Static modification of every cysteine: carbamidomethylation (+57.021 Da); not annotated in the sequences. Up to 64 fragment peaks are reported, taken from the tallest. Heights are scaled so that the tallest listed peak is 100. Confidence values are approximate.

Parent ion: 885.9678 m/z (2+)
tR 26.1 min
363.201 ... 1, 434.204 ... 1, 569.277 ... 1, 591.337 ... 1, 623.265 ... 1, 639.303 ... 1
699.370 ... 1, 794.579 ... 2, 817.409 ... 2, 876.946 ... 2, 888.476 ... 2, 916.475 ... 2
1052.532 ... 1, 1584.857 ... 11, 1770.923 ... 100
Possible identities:
- ADIGPGGATVVNQRYPR (confidence 90%)
Calculated mass: 1769.9173 Da; Mass error: +2.1 ppm; Cleavages seen: 4 of 16; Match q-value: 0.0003; Protein match: Xaa-pro dipeptidyl-peptidase (CCNA_02237, A0A0H3CBJ5); Stretches of unproven order: A1-D2, I3-A8, T9-N12, R14-R17
Marked peaks:
- y4, 591.337
- y15, 1584.857
- b8, 639.303
- b12, 1052.532
- y13-NH3^2, 699.370
- precursor-H2O^2, 876.946
- precursor, 1770.923

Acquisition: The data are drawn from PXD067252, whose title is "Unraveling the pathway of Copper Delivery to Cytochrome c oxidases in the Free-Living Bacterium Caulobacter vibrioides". Organism: Caulobacter vibrioides NA1000. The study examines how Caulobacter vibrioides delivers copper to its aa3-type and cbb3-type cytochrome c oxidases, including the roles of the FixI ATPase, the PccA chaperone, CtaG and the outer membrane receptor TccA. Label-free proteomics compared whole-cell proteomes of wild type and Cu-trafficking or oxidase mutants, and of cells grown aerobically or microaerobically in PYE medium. Sample conditions: strain: NA1000; material: whole cells. Protein digestion was performed with trypsin. Instrument: timsTOF Pro.